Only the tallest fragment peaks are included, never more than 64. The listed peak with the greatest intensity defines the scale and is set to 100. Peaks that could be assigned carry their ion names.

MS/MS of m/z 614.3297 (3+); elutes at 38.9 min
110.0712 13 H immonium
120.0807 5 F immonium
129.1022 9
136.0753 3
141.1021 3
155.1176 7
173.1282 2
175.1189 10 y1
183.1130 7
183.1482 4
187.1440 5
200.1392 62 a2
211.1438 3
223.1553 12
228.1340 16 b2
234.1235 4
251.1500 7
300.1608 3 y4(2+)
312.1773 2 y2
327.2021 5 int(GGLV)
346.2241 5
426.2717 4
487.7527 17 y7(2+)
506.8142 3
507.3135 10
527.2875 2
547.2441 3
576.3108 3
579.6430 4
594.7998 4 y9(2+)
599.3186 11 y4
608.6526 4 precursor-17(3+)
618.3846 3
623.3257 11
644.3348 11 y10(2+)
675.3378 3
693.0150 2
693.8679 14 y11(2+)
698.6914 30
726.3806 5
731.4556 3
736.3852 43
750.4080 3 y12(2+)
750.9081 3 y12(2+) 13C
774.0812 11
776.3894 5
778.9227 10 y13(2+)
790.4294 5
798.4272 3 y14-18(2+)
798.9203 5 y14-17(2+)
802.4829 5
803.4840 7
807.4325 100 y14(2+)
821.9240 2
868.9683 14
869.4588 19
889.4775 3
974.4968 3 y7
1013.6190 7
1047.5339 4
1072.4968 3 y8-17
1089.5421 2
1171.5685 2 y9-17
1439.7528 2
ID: NIGGLVVVDFIDMRHR
How sure: 0.90
PTMs: none
Calculated mass: 1839.9778 Da
Precursor error: -5.7 ppm
Matched intensity: 52%
Backbone bonds with an ion: 10 of 15
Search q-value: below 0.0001
Protein: Ribonuclease G (Amuc_0541, B2UP09)
Residues: 351-366
Protein's organism: Akkermansia muciniphila
Stretches of unproven order: N1-I2, V8-D9, F10-D12, M13-R14
Further peaks fit a co-eluting peptide: NFKAEVYVLTKEEGGR (3+), giving y5 547.2441, y6 675.3378, y7 776.3894, y8 889.4775

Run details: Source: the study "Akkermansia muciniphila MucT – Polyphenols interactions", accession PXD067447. The sample was obtained from Akkermansia muciniphila ATCC BAA-835. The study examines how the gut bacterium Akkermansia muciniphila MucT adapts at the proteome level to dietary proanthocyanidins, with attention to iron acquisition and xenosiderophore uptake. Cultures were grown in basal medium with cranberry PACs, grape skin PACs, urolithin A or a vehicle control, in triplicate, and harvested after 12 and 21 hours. Sample details: strain: MucT (ATCC BAA-835); material: cells; medium: basal medium; treatment: vehicle control; time: 21 h. Proteins were cut into peptides with trypsin. Recorded with HCD fragmentation (instrument: Orbitrap Exploris 480).